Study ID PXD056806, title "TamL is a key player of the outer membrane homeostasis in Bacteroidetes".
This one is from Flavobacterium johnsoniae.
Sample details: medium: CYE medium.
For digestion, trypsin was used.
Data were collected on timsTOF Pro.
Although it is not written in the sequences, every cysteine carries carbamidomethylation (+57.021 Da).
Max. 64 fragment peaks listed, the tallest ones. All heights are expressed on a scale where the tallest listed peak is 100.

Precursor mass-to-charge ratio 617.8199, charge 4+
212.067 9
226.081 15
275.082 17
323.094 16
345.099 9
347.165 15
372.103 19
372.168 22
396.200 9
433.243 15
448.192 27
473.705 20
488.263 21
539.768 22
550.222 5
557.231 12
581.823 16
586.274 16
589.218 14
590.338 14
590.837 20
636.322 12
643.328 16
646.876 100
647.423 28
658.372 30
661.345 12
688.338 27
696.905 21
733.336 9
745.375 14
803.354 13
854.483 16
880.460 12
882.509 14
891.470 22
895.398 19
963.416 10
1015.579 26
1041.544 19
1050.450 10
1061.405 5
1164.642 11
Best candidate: AFQNNIDCNVIALNFHHTLVK (0.90)
Mods: only the fixed ones; Elemental formula: C110H170N32O31S; Monoisotopic mass: 2467.2430 Da; Precursor mass error: +3.0 ppm; Intensity explained: 28%; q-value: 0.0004; Source protein: Carbamoyltransferase (Fjoh_3910, A5FCZ2); Residues the ladder does not order: A1-Q3, N4-I6, N9-V10, A12-K21
Peak annotations: 347.17 -> b3+ | 581.82 -> y10-NH3++ | 590.34 -> y10++ | 590.84 -> y10++ M+1 | 646.88 -> y11++ | 688.34 -> b6+ | 803.35 -> b7+ | 963.42 -> b8+